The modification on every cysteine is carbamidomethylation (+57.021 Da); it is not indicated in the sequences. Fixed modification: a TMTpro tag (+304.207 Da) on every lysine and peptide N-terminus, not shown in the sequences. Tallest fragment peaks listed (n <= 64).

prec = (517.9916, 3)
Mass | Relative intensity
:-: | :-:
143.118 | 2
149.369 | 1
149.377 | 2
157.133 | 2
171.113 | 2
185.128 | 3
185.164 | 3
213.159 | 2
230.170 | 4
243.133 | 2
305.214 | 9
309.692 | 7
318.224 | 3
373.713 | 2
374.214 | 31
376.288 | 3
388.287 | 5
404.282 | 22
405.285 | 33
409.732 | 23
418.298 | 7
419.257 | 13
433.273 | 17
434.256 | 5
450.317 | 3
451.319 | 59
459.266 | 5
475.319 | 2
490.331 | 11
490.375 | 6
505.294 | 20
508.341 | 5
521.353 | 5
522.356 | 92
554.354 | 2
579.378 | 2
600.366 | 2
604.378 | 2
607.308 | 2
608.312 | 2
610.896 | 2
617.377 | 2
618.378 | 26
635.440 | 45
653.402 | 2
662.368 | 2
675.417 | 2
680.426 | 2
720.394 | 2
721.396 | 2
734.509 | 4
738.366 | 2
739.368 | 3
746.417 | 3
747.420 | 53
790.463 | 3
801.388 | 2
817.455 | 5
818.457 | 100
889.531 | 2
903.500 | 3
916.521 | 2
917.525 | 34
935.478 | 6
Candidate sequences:
#1 EALEAVLAK - 99%
Share of listed intensity explained: 65%
Bond coverage: 8 of 8
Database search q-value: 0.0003
Protein match: L-fucose kinase (FCSK, Q8N0W3)
Position in protein: 1041-1049
Organism: Homo sapiens
Peak annotations: 143.12 int AV-CO; 157.13 int AL-CO; 171.11 int AV; 185.13 int AL; 185.16 int VL-CO; 213.16 int VL; 243.13 int LE; 305.21 tag ion; 318.22 y3^2; 434.26 b1; 451.32 y1; 505.29 b2; 522.36 y2; 600.37 b3-H2O; 618.38 b3; 635.44 y3; 734.51 y4; 747.42 b4; 790.46 a5; 818.46 b5; 889.53 a6; 917.53 b6

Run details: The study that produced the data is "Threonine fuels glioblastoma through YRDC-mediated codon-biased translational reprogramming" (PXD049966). Species sampled: Homo sapiens. Protease used: trypsin. These are HCD spectra acquired on Orbitrap Fusion Lumos.